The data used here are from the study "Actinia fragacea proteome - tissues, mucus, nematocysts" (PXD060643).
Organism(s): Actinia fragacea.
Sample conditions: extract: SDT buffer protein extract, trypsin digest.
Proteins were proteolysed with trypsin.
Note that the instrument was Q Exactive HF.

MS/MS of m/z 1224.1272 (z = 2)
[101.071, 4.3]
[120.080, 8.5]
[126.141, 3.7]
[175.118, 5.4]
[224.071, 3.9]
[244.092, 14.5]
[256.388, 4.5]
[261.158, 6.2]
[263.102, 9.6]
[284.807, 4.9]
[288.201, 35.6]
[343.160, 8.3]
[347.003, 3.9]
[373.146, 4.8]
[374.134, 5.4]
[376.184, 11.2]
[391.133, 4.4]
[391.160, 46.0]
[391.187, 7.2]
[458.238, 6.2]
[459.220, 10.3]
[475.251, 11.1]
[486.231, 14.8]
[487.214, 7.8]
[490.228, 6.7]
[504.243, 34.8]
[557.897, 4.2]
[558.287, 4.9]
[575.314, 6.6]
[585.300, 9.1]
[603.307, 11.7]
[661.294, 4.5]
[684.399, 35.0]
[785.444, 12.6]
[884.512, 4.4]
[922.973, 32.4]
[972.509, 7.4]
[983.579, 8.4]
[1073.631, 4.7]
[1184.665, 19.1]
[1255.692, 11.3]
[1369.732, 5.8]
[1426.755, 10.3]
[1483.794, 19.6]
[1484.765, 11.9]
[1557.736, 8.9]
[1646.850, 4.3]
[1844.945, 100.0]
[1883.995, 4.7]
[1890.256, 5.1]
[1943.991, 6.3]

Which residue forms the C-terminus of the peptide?
Arginine, written R.

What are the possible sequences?
QDFLVPTYGGNAGGSVVTPIADIR (prob. 99%)

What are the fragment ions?
175.12 -> y1+; 288.20 -> y2+; 684.40 -> y6+; 785.44 -> y7+; 884.51 -> y8+; 983.58 -> y9+; 1184.67 -> y12+; 1255.69 -> y13+; 1369.73 -> y14+; 1426.76 -> y15+; 1483.79 -> y16+; 1646.85 -> y17+; 1844.95 -> y19+; 922.97 -> y19++; 1943.99 -> y20+; 972.51 -> y20++; 244.09 -> b2+; 391.16 -> b3+; 504.24 -> b4+; 603.31 -> b5+; 373.15 -> b3-H2O+; 374.13 -> b3-NH3+; 486.23 -> b4-H2O+; 487.21 -> b4-NH3+; 585.30 -> b5-H2O+; 101.07 -> a1+; 575.31 -> a5+; 261.16 -> int. FL; 263.10 -> int. DF; 376.18 -> int. DFL; 475.25 -> int. DFLV; 120.08 -> imm. F

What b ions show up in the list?
b2, b3, b4 and b5.

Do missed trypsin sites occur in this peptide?
The peptide contains none.